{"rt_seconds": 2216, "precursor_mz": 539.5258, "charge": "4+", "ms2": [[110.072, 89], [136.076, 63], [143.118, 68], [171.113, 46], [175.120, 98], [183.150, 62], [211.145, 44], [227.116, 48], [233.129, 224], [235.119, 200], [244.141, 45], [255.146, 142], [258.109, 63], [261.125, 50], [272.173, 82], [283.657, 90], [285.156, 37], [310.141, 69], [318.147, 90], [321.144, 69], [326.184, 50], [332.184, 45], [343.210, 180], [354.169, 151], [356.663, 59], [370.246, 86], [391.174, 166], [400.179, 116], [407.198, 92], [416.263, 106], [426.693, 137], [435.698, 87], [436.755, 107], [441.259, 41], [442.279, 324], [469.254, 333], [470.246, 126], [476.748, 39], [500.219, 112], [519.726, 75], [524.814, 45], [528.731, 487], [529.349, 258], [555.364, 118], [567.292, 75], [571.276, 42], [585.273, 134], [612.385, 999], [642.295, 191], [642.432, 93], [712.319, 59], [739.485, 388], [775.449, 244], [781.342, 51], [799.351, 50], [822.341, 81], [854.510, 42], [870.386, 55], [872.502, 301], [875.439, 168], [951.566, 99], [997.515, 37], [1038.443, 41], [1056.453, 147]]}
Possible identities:
#1 HPHGPDASAEGLNPYGLVAPR | 99%
Chemical formula: C95H143N29O29
Error: +6.2 ppm
Bond coverage: 16 of 20
Taxon: Homo sapiens
Measured neutral mass: 2154.074 Da
Peak assignments: 175.120 is y1 +R, 272.173 is y2 +P, 343.210 is y3 +A, 442.279 is y4 +V, 555.364 is y5 +L, 612.385 is y6 +G, 775.449 is y7 +Y, 872.502 is y8 +P, 436.755 is y8(2+), 235.119 is b2 +HP, 321.144 is b6(2+), 712.319 is b7 +A, 356.663 is b7(2+), 799.351 is b8 +S, 400.179 is b8(2+), 870.386 is b9 +A, 435.698 is b9(2+), 500.219 is b10(2+) +E, 1056.453 is b11 +G, 528.731 is b11(2+), 585.273 is b12(2+) +L, 642.295 is b13(2+) +N, 255.146 is y2-17, 326.184 is y3-17, 354.169 is b3-18, 781.342 is b8-18, 391.174 is b8-18(2+), 426.693 is b9-18(2+), 1038.443 is b11-18, 519.726 is b11-18(2+), 143.118 is internal GL-28, 171.113 is internal GL, 233.129 is internal PY-28, 258.109 is internal AEG, 261.125 is internal PY, 285.156 is internal GLN, 318.147 is internal PYG, 110.072 is H immonium, 136.076 is Y immonium
Looks chimeric with: SRPQPPPDPLLLQR, 3+, precursor 538.64. Ions: 244.141 is b2, 416.263 is y3, 469.254 is b4, 529.349 is y4, 642.432 is y5, 739.485 is y6, 854.510 is y7, 875.439 is b8, 951.566 is y8

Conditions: The sample comes from Homo sapiens. Fragmentation type: HCD.